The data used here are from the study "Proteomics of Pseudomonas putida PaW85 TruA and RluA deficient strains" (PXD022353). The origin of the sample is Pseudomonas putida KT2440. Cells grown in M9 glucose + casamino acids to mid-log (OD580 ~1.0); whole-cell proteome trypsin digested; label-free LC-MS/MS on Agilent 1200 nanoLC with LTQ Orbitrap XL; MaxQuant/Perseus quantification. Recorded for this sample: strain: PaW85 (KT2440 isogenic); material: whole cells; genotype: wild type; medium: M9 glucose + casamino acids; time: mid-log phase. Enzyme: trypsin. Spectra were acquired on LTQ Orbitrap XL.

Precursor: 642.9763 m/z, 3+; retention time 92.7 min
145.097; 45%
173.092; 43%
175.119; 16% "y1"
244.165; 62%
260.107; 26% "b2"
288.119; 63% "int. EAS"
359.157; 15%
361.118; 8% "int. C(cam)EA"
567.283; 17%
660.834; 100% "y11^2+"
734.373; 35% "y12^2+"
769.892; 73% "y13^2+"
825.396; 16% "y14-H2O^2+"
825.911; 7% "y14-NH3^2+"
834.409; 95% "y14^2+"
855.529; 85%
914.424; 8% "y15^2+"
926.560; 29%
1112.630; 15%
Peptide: VC(cam)EAFPNTFEASDKRR (0.90)
Mods: carbamidomethylation on C2
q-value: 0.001
Measured neutral mass: 1925.907 Da
Residues the ladder does not order: P6-R15